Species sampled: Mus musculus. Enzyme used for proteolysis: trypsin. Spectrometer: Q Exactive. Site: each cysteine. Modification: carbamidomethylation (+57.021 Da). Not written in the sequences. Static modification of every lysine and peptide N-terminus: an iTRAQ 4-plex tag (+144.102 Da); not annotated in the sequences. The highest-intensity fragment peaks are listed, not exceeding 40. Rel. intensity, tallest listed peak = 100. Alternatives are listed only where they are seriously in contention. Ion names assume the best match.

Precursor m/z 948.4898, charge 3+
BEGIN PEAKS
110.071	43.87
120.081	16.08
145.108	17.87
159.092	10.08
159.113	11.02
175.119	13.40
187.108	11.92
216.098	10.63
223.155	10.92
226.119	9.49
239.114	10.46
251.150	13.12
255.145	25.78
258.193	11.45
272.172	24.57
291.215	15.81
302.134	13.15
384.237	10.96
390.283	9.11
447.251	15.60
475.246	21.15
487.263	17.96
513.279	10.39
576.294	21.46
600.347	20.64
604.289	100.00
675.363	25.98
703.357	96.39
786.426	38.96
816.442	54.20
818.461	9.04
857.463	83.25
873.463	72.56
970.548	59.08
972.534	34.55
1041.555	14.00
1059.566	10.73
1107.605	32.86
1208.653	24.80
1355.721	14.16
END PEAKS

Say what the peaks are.
ion	m/z
y1	175.119
y2	272.172
y4	487.263
y5	600.347
y6	786.426
y7	857.463
y8	970.548
y9	1107.605
y10	1208.653
y11	1355.721
b1	258.193
b3	475.246
b4	604.289
b5	703.357
b6	816.442
b7	873.463
b8	972.534
b9	1059.566
y2-NH3	255.145
b9-H2O	1041.555
a3	447.251
a4	576.294
a5	675.363
internal VS-CO	159.113
internal VS	187.108
internal SQ	216.098
internal HL-CO	223.155
internal TH	239.114
internal HL	251.150
internal SVD	302.134
imm H	110.071
imm F	120.081
imm W	159.092
whole tag	145.108

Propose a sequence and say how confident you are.
- LGCEVLGVSVDSQFTHLAWINTPR (confident)